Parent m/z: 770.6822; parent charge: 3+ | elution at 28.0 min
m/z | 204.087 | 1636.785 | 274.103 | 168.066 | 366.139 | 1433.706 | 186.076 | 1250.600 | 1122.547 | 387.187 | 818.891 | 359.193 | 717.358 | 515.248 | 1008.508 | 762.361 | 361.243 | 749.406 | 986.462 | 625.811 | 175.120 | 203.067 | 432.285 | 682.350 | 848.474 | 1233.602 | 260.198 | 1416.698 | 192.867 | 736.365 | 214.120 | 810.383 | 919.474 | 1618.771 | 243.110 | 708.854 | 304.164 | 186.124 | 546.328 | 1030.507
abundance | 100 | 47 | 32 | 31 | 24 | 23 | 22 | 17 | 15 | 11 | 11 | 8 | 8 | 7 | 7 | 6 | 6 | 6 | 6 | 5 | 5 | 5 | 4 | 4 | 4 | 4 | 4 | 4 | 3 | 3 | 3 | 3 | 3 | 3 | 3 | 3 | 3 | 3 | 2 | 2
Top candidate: SDAIQNC(+57.02)VNATLK, glycosylated (about 876 Da of glycan, composition uncertain)
Estimated probability: 0.90
Not ruled out: nothing close
What each peak is: 204.087 HexNAc oxonium; 1636.785 Y1; 274.103 b3; 168.066 HexNAc-2H2O oxonium; 366.139 HexHexNAc oxonium; 1433.706 Y0; 186.076 HexNAc-H2O oxonium; 387.187 b4; 818.891 Y1++; 359.193 a4; 717.358 Y0++; 515.248 b5; 361.243 y3; 203.067 b2; 432.285 y4; 260.198 y2; 214.120 internal-VN; 919.474 y8; 243.110 internal-QN; 186.124 internal-VN-CO; 546.328 y5; 1030.507 y9-NH3

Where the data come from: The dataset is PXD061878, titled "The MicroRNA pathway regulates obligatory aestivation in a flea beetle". The sample was taken from Psylliodes chrysocephalus. Sample details: material: whole body, adult females (pool of 4). Peptides were produced with trypsin as the protease. Instrument and fragmentation method: Q Exactive, HCD.